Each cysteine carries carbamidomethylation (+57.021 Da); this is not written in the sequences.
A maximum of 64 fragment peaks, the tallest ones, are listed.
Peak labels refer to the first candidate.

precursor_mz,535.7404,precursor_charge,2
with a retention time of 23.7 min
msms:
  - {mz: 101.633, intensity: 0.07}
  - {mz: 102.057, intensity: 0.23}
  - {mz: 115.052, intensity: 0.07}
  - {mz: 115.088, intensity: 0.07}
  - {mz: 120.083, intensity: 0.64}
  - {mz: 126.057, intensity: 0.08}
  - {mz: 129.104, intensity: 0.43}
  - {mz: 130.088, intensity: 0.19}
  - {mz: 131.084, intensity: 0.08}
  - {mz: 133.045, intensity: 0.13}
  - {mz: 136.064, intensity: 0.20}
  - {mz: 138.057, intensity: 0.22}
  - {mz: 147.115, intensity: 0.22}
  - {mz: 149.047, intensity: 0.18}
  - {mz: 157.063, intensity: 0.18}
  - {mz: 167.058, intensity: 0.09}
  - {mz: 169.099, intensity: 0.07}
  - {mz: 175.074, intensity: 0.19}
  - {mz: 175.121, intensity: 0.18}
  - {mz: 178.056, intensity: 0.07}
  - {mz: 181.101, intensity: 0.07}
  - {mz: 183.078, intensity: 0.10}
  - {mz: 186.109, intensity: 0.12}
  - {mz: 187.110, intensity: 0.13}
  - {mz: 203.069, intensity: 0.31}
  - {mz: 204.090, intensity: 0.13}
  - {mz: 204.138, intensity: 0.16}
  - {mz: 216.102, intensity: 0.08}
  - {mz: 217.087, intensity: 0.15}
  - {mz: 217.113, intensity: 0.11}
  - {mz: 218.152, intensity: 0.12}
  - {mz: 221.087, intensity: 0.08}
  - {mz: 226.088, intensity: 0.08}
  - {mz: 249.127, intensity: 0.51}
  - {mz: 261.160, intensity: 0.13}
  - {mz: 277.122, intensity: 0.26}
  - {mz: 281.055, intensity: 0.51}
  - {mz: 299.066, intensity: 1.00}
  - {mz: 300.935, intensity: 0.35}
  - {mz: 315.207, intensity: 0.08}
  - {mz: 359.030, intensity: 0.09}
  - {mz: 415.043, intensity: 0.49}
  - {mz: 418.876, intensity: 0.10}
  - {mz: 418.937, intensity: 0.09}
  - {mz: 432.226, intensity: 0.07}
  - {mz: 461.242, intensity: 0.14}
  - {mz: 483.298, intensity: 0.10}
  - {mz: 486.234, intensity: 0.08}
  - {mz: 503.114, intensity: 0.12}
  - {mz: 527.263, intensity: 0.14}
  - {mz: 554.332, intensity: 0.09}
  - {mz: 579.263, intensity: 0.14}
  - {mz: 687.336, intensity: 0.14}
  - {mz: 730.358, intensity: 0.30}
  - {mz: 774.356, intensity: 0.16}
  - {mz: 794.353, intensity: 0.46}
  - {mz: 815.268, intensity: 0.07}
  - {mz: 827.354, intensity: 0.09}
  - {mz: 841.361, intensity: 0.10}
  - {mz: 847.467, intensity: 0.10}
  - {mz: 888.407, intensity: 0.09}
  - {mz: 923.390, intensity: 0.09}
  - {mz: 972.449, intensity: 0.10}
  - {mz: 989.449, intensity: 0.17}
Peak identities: [(120.083, "imm F"), (249.127, "a2"), (794.353, "y6"), (730.358, "y6-CH4SO"), (277.122, "b2"), (102.057, "imm E"), (175.121, "y1"), (579.263, "y4"), (432.226, "y3")]
Best candidate: FESQM[+15.9949]QER
Match confidence: very high
Molecular formula: C43H67N13O17S; Calculated mass: 1069.4499 Da; Mass error: +15.3 ppm; Bond coverage: 4 of 7; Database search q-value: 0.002; Source protein: Lysine--tRNA ligase (lysS, A0A5F0MW90); Location: 435-442; Organism: Carnobacterium divergens; Observed mass: 1069.466 Da; Residues whose order the peaks leave open: F1-E2, S3-Q4, Q6-E7

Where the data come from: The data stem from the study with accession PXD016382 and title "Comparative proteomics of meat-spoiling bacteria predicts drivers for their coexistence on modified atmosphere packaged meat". Experimental condition: material: bacterial cells; medium: meat simulation medium; time: exponential growth phase. Proteolytic enzyme: trypsin. Measured on Q Exactive HF-X (HCD).